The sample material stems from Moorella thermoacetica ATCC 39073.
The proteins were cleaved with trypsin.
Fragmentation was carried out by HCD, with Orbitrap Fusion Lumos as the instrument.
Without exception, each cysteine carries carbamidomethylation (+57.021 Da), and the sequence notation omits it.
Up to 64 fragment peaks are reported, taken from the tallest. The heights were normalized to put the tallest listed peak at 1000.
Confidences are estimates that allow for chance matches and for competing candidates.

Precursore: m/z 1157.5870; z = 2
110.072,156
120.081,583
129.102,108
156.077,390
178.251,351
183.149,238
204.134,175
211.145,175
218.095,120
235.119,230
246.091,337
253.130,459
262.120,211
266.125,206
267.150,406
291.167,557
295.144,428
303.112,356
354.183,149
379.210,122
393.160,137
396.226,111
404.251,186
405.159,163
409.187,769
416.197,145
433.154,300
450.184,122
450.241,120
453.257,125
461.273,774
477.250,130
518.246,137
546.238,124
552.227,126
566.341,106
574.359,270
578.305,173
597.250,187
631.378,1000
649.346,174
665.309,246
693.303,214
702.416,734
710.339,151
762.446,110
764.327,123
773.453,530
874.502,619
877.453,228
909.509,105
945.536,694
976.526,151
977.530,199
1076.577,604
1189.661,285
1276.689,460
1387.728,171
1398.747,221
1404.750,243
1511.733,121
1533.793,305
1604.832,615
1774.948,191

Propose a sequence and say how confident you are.
FFNMGIAEQSLMATAAGLGLSGK, 0.99

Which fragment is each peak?
- 631.378: y7
- 461.273: y5
- 409.187: b3
- 702.416: y8
- 945.536: y11
- 874.502: y10
- 1604.832: y17
- 1076.577: y12
- 120.081: imm. F
- 291.167: y3
- 773.453: y9
- 1276.689: y14
- 295.144: b2
- 267.150: a2
- 303.112: int NMG
- 246.091: int NM
- 1533.793: y16
- 1189.661: y13
- 574.359: y6
- 1404.750: y15
- 693.303: b6-NH3
- 262.120: int FN
- 1774.948: y19
- 597.250: b5
- 404.251: y4
- 204.134: y2
- 1387.728: y15-NH3
- 710.339: b6
- 416.197: int NMGI
- 393.160: int FNM
- 450.184: int FNMG
- 218.095: int NM-CO
- 129.102: y1-H2O

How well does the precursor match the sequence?
The calculated value is m/z 1157.5821, and the resulting error is +4.2 ppm.

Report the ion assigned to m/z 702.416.
The peak at m/z 702.416 is y8: the last 8 residues (AGLGLSGK), charge 1+.